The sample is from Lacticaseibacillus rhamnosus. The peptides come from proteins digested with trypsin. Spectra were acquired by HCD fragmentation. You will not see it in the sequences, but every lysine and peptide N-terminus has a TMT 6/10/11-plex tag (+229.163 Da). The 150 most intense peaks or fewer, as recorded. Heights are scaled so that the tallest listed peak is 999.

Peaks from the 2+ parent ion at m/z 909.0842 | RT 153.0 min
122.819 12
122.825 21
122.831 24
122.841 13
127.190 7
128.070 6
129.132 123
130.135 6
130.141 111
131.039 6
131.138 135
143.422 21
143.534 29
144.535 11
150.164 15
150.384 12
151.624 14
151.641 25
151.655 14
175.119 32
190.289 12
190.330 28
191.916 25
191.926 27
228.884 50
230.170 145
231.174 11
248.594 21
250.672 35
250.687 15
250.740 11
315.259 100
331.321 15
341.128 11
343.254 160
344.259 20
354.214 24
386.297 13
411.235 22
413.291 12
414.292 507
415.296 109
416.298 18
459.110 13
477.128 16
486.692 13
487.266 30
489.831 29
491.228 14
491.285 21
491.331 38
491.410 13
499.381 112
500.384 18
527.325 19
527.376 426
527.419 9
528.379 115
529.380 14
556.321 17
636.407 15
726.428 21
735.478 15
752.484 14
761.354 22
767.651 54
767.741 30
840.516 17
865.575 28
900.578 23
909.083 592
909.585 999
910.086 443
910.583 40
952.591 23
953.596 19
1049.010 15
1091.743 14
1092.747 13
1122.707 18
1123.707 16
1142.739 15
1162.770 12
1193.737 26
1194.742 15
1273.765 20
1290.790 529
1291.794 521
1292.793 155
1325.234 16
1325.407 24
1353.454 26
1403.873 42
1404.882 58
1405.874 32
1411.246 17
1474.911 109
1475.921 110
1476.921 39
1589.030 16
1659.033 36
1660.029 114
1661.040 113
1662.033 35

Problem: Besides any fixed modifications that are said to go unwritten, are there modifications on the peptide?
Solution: None.

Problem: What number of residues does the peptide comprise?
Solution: The peptide is 17 residues long.

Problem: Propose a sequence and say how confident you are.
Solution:
- IAIPAGLILAVGAGPVR (prob. 99%)

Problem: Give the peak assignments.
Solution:
129.132 → tag reporter
130.135 → tag reporter
130.141 → tag reporter
131.138 → tag reporter
175.119 → y1
230.170 → cleaved tag
231.174 → cleaved tag isotope
315.259 → a1
343.254 → b1
344.259 → b1 isotope
354.214 → y3-NH3
386.297 → a2
411.235 → y4-NH3
414.292 → b2
415.296 → b2 isotope
416.298 → b2 2nd isotope
499.381 → a3
500.384 → a3 isotope
527.376 → b3
528.379 → b3 isotope
529.380 → b3 2nd isotope
556.321 → y6
726.428 → y8
752.484 → b6
865.575 → b7
900.578 → precursor-NH3^2+
909.083 → precursor^2+
909.585 → precursor^2+ isotope
910.086 → precursor^2+ 2nd isotope
910.583 → precursor^2+ 3rd isotope
952.591 → y10
953.596 → y10 isotope
1091.743 → b9
1092.747 → b9 isotope
1122.707 → y12
1123.707 → y12 isotope
1162.770 → b10
1193.737 → y13
1194.742 → y13 isotope
1273.765 → y14-NH3
1290.790 → y14
1291.794 → y14 isotope
1292.793 → y14 2nd isotope
1403.873 → y15
1404.882 → y15 isotope
1405.874 → y15 2nd isotope
1474.911 → y16
1475.921 → y16 isotope
1476.921 → y16 2nd isotope

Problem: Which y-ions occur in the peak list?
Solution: y1, y6, y8, y10, y12, y13, y14, y15 and y16.

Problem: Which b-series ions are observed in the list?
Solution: b1, b2, b3, b6, b7, b9 and b10.